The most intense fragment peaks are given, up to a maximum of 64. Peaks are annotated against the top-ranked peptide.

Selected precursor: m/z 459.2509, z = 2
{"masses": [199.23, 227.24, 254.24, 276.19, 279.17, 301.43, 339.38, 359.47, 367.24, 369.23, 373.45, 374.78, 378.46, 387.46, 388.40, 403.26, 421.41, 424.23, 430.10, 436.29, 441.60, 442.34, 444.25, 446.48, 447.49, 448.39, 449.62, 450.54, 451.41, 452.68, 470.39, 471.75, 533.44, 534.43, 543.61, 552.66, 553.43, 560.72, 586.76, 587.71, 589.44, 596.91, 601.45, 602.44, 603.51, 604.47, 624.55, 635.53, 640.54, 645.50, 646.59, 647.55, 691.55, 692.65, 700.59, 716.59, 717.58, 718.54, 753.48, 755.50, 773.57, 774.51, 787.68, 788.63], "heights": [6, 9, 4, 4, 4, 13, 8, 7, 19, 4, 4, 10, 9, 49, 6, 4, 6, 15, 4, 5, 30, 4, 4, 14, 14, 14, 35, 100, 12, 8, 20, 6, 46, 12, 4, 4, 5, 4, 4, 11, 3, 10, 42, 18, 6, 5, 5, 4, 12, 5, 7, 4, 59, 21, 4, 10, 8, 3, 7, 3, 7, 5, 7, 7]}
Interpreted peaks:
276.19 → y2 +EK
446.48 → y4 +AV
533.44 → y5 +S
646.59 → y6 +L
700.59 → y7-NH3
254.24 → b3-H2O
367.24 → b4-H2O
624.55 → b7-H2O
753.48 → b8-H2O
450.54 → precursor-H2O^2+
534.43 → y5 isotope
Call: EAALSAVEK
Conf.: 99%
Next best: none
Molecular formula: C39H68N10O15
Mass error: +0.7 ppm
From protein: VWFA domain-containing protein (SELMODRAFT_444450, D8SAN7)
Location: 142-150
Organism: Selaginella moellendorffii

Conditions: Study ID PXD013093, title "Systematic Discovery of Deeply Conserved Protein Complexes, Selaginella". The sample was prepared from Selaginella moellendorffii. Digestion was done with trypsin. Recorded on Orbitrap Fusion Lumos. Expect fragment mass errors of up to 0.5 m/z.